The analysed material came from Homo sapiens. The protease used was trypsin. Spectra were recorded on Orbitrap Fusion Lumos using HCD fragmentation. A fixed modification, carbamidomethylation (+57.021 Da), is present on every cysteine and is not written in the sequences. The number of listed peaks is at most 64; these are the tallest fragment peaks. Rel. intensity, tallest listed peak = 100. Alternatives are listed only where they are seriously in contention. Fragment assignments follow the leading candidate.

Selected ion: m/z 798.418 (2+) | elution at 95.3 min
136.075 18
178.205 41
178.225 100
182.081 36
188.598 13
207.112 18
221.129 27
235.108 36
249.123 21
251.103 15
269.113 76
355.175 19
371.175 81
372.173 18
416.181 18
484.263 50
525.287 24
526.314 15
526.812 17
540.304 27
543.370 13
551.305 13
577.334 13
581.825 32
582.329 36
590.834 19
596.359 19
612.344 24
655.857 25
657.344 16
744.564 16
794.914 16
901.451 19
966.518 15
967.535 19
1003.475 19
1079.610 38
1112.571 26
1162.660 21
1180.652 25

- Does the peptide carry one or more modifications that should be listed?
  No modifications to list.

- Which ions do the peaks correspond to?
  136.075	imm. Y
182.081	y1
207.112	int(FS-CO)
221.129	int(TF-CO)
235.108	int(FS)
249.123	int(TF)
251.103	y2-H2O
269.113	y2
355.175	int(PWA)
371.175	b3
416.181	y3
484.263	b4
540.304	b9^2
581.825	b10-H2O^2
582.329	b10-NH3^2
590.834	b10^2
612.344	b5
655.857	b11-NH3^2
966.518	b8
1079.610	b9
1112.571	y9
1162.660	b10-H2O
1180.652	b10

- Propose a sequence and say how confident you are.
  CPLLKPWALTFSY [0.99]

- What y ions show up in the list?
  y1, y2, y3 and y9.

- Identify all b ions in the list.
  b3, b4, b5, b8, b9 and b10.